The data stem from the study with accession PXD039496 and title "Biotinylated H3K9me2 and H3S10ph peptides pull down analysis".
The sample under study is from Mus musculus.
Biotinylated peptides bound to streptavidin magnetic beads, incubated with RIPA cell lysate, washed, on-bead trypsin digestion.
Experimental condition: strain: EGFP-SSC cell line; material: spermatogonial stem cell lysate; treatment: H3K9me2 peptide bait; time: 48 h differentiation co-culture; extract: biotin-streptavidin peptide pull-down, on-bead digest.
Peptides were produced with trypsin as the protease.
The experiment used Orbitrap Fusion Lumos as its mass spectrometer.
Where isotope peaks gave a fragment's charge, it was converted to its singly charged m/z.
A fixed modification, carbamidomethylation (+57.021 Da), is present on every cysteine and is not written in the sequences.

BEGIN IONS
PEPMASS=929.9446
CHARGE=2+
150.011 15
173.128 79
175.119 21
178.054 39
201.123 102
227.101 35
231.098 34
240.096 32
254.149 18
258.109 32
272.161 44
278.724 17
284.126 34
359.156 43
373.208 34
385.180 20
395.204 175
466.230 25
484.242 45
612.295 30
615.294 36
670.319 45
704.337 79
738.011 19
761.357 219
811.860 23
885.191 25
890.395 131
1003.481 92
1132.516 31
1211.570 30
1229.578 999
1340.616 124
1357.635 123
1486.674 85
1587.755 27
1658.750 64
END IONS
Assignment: TVATEQPELEGPPDGYR, almost certain
Formula: C80H123N21O30 | Monoisotopic mass: 1857.8745 Da | Precursor error: +0.1 ppm | Explained intensity: 93% | Bonds covered: 12 of 16 | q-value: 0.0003 | Taxon: Mus musculus | Precursor neutral mass: 1857.875 Da | Order taken from the database: T1-V2, P12-D14, G15-Y16
Ion assignments: a2 173.128 | y1 175.119 | b2 201.123 | internal PE 227.101 | internal TE 231.098 | internal EQ-18 240.096 | b3-18 254.149 | internal EQ 258.109 | b3 272.161 | internal EGP 284.126 | internal TEQ 359.156 | b4 373.208 | y3 395.204 | b5-18 484.242 | b6-18 612.295 | y11^2 615.294 | y12-18^2 670.319 | y6 704.337 | y7 761.357 | y8 890.395 | y9 1003.481 | y10 1132.516 | y11-18 1211.570 | y11 1229.578 | y12-17 1340.616 | y12 1357.635 | y13 1486.674 | y15 1658.750